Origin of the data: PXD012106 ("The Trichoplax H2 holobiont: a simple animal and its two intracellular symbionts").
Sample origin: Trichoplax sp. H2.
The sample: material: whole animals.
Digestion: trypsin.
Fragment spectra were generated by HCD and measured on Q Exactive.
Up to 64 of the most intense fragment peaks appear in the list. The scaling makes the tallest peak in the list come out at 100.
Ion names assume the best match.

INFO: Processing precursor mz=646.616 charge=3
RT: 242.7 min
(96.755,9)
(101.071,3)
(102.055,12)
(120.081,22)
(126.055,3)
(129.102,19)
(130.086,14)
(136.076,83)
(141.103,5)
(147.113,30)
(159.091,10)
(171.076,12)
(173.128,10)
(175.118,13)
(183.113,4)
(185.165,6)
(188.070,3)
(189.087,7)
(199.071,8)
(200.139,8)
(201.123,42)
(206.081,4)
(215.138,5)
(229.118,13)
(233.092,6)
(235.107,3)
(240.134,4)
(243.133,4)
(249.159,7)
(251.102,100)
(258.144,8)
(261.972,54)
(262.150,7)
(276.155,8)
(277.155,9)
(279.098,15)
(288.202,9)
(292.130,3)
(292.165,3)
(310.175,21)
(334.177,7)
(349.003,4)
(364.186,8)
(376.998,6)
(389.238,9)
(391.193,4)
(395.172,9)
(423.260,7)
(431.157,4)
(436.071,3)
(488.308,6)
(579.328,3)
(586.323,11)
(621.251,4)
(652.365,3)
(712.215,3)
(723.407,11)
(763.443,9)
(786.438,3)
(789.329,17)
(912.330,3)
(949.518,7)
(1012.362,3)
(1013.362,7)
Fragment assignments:
m/z 175.118: y1
m/z 262.150: y2
m/z 391.193: y3
m/z 621.251: y5
m/z 789.329: y7
m/z 395.172: y7(2+)
m/z 229.118: b2
m/z 201.123: a2
m/z 102.055: immonium E
m/z 120.081: immonium F
Peptide call: DLSGFIDGTENPADDESR
Confidence in the match: 90%
PTMs: none; Formula: C79H120N22O35; Calculated mass: 1936.8286 Da; Matched intensity: 19%; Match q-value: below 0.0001; Source protein: Dyp-type peroxidase (TRIADDRAFT_20245, B3RLX2); Order not fixed by the main ion series: D1-L2, S3-N11, P12-A13